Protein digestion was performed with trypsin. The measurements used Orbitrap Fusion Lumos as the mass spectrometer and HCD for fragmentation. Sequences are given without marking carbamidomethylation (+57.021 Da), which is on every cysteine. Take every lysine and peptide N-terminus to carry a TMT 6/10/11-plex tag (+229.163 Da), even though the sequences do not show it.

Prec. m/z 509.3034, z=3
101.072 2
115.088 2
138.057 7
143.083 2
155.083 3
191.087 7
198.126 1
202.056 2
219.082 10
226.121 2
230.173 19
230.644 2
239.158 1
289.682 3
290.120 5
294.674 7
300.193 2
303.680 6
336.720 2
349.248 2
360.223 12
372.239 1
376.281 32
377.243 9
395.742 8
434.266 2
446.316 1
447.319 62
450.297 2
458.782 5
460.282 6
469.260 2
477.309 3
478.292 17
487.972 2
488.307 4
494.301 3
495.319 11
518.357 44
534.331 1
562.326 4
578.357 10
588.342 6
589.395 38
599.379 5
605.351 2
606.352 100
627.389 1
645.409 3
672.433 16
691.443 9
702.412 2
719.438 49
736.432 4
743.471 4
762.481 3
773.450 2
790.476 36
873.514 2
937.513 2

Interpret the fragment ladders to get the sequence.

Taking the precursor at m/z 509.3034 with its charge of 3+, we get a neutral mass of 1524.888 Da.

Series: y; read from: C-terminus; start: water plus a proton (19.018):
y1 376.281: +357.263 = K(+229.16)
y2 447.319: +71.038 = A
y3 518.357: +71.038 = A
y4 589.395: +71.038 = A
y5 736.432: +147.037 = M(+15.99)
The gap from the last y ion to the whole peptide (MH+) is 789.46, which corresponds to a gap, left open

The b series goes from the N-terminus, and its starting value is a proton (1.007):
b1 377.243: +376.236 = F with the terminal +229.16
b2 478.292: +101.049 = T
b3 606.352: +128.060 = Q
b4 719.438: +113.086 = L/I
b5 790.476: +71.038 = A
b6 937.513: +147.037 = M(+15.99)

Matched peptide: FTQLAM(+15.99)AAAK. Calculated mass: 1524.874 Da. Note that the steps do not separate L from I.

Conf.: 0.99
Fragment matches: imm(Q) at 101.07; internal AA-28 at 115.09; internal AA at 143.08; internal AM(+15.99)-28 at 191.09; internal AM(+15.99) at 219.08; cleaved tag at 230.17; internal AM(+15.99)A at 290.12; a(1) at 349.25; y(1) at 376.28; b(1) at 377.24; y(2) at 447.32; a(2) at 450.30; b(2)-18 at 460.28; b(2) at 478.29; precursor-64^3 at 487.97; y(3) at 518.36; a(3) at 578.36; b(3)-18 at 588.34; y(4) at 589.40; b(3) at 606.35; y(5)-64 at 672.43; a(4) at 691.44; b(4)-17 at 702.41; b(4) at 719.44; y(5) at 736.43; y(6)-64 at 743.47; a(5) at 762.48; b(5)-17 at 773.45; b(5) at 790.48; b(6)-64 at 873.51; b(6) at 937.51